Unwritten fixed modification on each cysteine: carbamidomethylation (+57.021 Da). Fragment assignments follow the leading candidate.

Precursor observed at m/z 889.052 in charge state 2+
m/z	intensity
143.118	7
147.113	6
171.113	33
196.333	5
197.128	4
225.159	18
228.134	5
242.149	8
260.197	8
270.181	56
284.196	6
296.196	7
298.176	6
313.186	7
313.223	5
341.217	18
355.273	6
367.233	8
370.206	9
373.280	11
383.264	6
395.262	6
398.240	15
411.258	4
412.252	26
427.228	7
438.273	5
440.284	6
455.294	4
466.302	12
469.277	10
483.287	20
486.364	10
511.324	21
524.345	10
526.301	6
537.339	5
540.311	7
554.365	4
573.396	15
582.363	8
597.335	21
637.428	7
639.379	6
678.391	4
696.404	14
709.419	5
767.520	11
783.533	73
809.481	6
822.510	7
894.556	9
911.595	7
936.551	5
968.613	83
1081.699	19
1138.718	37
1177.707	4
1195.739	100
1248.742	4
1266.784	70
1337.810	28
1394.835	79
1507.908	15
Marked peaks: 143.118 a2; 147.113 y1; 171.113 b2; 228.134 GGI internal; 242.149 LGA internal; 260.197 y2; 270.181 b3; 284.196 AVL internal; 298.176 PLS internal; 313.186 LGAA internal; 341.217 AVLG internal; 373.280 y3; 383.264 b4; 411.258 PLSL internal; 440.284 b5; 486.364 y4; 511.324 b6; 524.345 PLSLL internal; 554.365 a7; 573.396 y5; 582.363 b7; 637.428 PLSLLL internal; 639.379 b8; 678.391 b9-18; 696.404 b9; 783.533 y7; 809.481 b10; 894.556 y8-17; 911.595 y8; 968.613 y9; 1081.699 y10; 1138.718 y11; 1195.739 y12; 1266.784 y13; 1337.810 y14; 1394.835 y15; 1507.908 y16
Suggested sequence: VAVLGAAGGIGQPLSLLLK
Confidence: secure
Competing matches: nothing close
Formula: C82H145N21O22
Monoisotopic mass: 1776.0873 Da
Matched intensity: 77%
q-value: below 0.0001
Protein match: Malate dehydrogenase (SMACR_08400, A0A8S8ZBS2)
Protein positions: 21-39
Taxon: Sordaria macrospora
Order not shown by the fragments: V1-A2, P13-L14

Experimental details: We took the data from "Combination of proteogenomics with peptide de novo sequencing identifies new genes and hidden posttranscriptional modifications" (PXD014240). The origin of the sample is Sordaria macrospora. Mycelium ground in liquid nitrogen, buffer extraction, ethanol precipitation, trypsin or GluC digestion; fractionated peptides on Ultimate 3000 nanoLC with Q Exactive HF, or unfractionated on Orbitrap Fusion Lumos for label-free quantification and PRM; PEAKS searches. Sample conditions: strain: R19027 (wild type); genotype: wild type; genome: PRJNA391581; material: mycelium; time: 7 days; medium: BMM liquid medium; method: trypsin digestion, pH 8. Proteins were subjected to digestion with trypsin.